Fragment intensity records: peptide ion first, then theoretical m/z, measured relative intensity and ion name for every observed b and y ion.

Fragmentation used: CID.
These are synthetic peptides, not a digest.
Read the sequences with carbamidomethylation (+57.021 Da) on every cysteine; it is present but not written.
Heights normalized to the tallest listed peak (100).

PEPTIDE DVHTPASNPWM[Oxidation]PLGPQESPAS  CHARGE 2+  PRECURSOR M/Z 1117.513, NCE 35
(982.484 100) [y10]
(1252.542 83) [b11]
(1462.678 26) [b13]
(1064.991 25) [b20++]
(1412.651 22) [y13]
(772.347 19) [y8]
(822.374 18) [b8]
(980.947 17) [b18++]
(1519.700 11) [b14]
(715.326 10) [y7]
(1105.506 6) [b10]
(937.431 5) [b17++]
(1129.519 5) [y11]
(1960.886 5) [b18]
(453.209 4) [b4]
(1873.854 3) [b17]
(361.172 2) [y4]
(621.299 2) [b6]
(708.331 2) [b7]
(1010.465 2) [y19++]
(1526.694 2) [y14]
(1613.726 2) [y15]
(885.431 1) [y9]
(919.427 1) [b9]
(1029.473 1) [b19++]
(1059.999 1) [y20++]
(1349.594 1) [b12]
(1744.811 1) [b16]

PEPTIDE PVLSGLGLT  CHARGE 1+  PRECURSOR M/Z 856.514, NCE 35
(737.456 100) [b8]
(624.372 27) [b7]
(567.350 24) [b6]
(660.393 15) [y7]
(454.266 9) [b5]
(547.309 7) [y6]
(397.245 6) [b4]
(310.213 4) [b3]
(759.461 3) [y8]
(460.277 1) [y5]

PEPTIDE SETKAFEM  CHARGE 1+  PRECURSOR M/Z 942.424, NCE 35
(793.373 100) [b7]
(664.330 73) [b6]
(726.349 58) [y6]
(517.262 46) [b5]
(625.301 16) [y5]
(446.225 13) [b4]
(318.130 4) [b3]
(497.206 2) [y4]